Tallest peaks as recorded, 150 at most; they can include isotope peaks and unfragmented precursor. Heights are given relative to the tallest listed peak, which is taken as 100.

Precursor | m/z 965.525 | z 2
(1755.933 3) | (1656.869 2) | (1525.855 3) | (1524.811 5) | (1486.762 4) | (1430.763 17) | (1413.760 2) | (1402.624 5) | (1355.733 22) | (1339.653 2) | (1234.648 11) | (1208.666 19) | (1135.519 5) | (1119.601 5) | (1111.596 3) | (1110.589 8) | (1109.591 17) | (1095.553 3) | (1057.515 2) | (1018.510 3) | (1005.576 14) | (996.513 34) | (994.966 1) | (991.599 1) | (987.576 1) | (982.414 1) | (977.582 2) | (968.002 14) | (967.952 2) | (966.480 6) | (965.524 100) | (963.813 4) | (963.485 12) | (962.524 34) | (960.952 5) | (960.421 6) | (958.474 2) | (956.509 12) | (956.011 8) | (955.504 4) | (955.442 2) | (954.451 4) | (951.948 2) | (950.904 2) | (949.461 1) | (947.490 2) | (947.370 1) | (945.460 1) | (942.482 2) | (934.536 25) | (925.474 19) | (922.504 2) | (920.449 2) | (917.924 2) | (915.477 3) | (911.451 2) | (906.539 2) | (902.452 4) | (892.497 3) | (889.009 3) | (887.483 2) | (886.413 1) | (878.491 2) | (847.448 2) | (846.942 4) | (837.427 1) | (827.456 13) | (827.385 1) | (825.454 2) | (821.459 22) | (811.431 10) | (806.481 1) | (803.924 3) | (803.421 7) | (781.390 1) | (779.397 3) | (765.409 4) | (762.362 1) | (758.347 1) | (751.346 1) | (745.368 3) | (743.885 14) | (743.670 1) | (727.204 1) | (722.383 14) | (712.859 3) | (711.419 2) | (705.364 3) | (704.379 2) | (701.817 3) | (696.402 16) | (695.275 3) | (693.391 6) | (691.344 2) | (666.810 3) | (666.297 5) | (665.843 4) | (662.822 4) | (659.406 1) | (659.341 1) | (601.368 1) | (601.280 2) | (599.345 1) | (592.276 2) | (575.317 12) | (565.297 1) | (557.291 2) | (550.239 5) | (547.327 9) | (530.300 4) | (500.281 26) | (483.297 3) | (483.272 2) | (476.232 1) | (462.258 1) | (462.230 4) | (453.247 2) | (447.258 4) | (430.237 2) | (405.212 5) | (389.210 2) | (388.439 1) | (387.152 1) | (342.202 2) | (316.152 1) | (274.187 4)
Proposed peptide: YLQGLFVLANDPVPEVR
Probability correct: 99%
Formula: C90H140N22O25
Intensity explained: 60%
Stretches of unproven order: Y1-L2, P14-E15
Assignments: 274.187 [y2], 405.212 [b3], 462.230 [b4], 500.281 [y4], 547.327 [a5], 575.317 [b5], 599.345 [y5], 696.402 [y6], 704.379 [b6-H2O], 705.364 [b6-NH3], 722.383 [b6], 811.431 [y7], 821.459 [b7], 827.456 [y15++], 906.539 [a8], 925.474 [y8], 934.536 [b8], 956.509 [precursor-H2O++], 965.524 [precursor++], 977.582 [a9], 987.576 [b9-H2O], 996.513 [y9], 1005.576 [b9], 1109.591 [y10], 1110.589 [y10 isotope], 1111.596 [y10 2nd isotope], 1119.601 [b10], 1208.666 [y11], 1234.648 [b11], 1355.733 [y12], 1413.760 [b13-NH3], 1430.763 [b13], 1525.855 [y14], 1656.869 [b15], 1755.933 [b16]

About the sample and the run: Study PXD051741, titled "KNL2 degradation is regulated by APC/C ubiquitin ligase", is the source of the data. The sample analysed here came from Arabidopsis thaliana. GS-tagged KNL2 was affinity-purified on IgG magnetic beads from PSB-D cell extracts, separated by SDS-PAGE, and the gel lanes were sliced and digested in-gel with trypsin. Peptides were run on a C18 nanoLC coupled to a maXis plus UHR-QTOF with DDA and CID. The sample: extract: IgG bead affinity purification, in-gel tryptic digest. Protein cleavage by trypsin. For these measurements the instrument was maXis.